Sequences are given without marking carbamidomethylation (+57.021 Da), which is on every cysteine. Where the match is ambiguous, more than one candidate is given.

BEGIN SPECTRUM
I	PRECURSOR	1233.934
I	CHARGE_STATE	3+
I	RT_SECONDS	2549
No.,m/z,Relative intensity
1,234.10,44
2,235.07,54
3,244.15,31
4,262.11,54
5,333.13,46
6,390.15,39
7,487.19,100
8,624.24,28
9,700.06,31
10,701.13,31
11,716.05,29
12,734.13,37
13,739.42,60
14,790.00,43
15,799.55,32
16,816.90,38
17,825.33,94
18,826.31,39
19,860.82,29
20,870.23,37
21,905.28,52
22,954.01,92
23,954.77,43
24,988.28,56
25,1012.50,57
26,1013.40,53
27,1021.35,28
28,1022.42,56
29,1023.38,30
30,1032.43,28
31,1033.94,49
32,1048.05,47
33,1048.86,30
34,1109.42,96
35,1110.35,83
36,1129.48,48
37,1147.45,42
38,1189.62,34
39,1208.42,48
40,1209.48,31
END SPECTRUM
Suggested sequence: NFAGSSGLDGDSSGATATAASVVAAAAALVSGVELHPHFS
Confidence in the match: 90%
Modified residues: none | Elemental formula: C159H247N45O57 | Calculated monoisotopic mass: 3698.7812 Da | Intensity explained: 51% | Bonds covered: 12 of 39 | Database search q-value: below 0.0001 | Protein: Longitudinals lacking protein, isoforms A/B/D/L (lola, Q7KQZ4) | Protein's organism: Drosophila melanogaster | Neutral mass: 3698.780 Da | Order taken from the database: N1-F2, G4-D11, S12-G14, T16-A20, S21-V23, A25-V30, G32-L35, P37-S40
Peaks accounted for:
| m/z | ion |
|---|---|
| 234.10 | a2 |
| 244.15 | y4(2+) or b2-H2O |
| 262.11 | b2 |
| 333.13 | b3 |
| 390.15 | y3 or b4 |
| 487.19 | y4 |
| 624.24 | y5 |
| 816.90 | y26(3+) |
| 860.82 | b20-H2O(2+) |
| 870.23 | b20(2+) |
| 954.01 | b22-H2O(2+) |
| 1012.50 | b23(2+) |
| 1021.35 | b11 |
| 1022.42 | y9 |
| 1023.38 | y9+i |
| 1048.05 | b24(2+) |
| 1109.42 | y10 |
| 1110.35 | y10+i |
| 1189.62 | y25(2+) |

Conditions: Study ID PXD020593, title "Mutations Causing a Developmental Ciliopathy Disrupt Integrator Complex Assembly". Species listed for the study: Drosophila melanogaster and Homo sapiens. Sample details: strain: S2. Digestion protease: trypsin. MS/MS acquired on Orbitrap Fusion. Fragment tolerance: 0.5 m/z.